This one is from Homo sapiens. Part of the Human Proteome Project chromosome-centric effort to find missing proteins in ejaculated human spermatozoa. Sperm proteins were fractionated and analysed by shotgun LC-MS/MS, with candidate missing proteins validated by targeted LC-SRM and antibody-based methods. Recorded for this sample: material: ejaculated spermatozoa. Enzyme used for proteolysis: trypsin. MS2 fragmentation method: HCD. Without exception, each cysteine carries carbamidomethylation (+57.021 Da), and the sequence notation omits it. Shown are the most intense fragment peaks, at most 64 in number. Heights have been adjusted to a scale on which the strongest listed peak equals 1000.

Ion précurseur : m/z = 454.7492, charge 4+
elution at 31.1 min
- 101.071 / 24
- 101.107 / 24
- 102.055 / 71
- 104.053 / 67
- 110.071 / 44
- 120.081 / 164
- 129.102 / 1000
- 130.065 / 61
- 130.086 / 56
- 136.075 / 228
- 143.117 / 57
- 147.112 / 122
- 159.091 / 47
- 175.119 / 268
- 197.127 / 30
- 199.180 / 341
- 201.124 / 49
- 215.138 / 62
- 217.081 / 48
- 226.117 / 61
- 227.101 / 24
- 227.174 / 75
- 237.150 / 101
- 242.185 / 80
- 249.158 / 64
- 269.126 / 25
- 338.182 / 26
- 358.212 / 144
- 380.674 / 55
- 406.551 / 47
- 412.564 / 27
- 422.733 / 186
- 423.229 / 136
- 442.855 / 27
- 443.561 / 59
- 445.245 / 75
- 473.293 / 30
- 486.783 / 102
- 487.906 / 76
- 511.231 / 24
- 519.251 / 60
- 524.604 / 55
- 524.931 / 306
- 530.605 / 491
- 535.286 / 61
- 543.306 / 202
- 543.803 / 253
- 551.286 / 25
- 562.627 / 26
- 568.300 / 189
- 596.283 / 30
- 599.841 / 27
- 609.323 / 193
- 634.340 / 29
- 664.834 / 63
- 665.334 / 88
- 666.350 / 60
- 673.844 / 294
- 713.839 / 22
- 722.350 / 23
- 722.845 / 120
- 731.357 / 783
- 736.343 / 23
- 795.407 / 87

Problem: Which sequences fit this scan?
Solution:
  ILKDEMNKEIEAARR (0.99)

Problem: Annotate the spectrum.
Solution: 731.357 (y(12)++) | 530.605 (y(13)+++) | 199.180 (a(2)) | 673.844 (y(11)++) | 175.119 (y(1)) | 543.803 (y(9)++) | 609.323 (y(10)++) | 568.300 (y(14)+++) | 422.733 (y(7)++) | 358.212 (y(6)++) | 722.845 (y(12)-NH3++) | 486.783 (y(8)++) | 237.150 (y(4)++) | 665.334 (y(11)-NH3++) | 795.407 (y(13)++) | 242.185 (int LK) | 487.906 (y(12)+++) | 227.174 (b(2)) | 102.055 (immonium E) | 104.053 (immonium M) | 664.834 (y(11)-H2O++) | 535.286 (y(9)-NH3++) | 406.551 (y(10)+++) | 473.293 (y(4)) | 551.286 (b(9)++) | 101.107 (immonium K) | 722.350 (y(12)-H2O++)

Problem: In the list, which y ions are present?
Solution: y1, y4, y6, y7, y8, y9, y10, y11, y12, y13 and y14.

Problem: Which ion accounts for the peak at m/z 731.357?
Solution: You are looking at y(12)++ at m/z 731.357, which corresponds to the last 12 residues (DEMNKEIEAARR), charge 2+.